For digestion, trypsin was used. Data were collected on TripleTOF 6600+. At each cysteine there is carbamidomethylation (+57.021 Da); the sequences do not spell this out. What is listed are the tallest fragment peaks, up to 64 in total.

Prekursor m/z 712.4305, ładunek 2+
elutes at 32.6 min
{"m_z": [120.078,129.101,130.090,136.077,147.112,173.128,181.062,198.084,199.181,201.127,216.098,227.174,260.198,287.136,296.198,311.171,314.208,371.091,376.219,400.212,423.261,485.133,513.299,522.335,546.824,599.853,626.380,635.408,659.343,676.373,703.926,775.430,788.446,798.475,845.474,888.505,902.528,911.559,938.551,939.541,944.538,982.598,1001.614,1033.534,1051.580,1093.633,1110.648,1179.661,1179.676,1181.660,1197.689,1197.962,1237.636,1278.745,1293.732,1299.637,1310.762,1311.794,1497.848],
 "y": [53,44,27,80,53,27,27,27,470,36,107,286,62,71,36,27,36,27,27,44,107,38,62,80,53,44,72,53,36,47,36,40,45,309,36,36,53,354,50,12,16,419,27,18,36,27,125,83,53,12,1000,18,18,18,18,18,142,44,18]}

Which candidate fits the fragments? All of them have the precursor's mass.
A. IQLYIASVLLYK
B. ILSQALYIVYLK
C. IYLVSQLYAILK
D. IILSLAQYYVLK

Selected: B, ILSQALYIVYLK.

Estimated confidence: 99%
Peaks accounted for: y1-H2O at 129.10, imm. Y at 136.08, y1 at 147.11, a2 at 199.18, internal SQ at 216.10, b2 at 227.17, y2 at 260.20, internal SQA at 287.14, b3-H2O at 296.20, b3 at 314.21, y3 at 423.26, b5 at 513.30, y4 at 522.34, b6 at 626.38, y5 at 635.41, p-NH3++ at 703.93, y6 at 798.48, b8 at 902.53, y7 at 911.56, y8 at 982.60, b9 at 1001.61, y9-NH3 at 1093.63, y9 at 1110.65, y10-H2O at 1179.68, y10 at 1197.69, y11-NH3 at 1293.73, y11 at 1310.76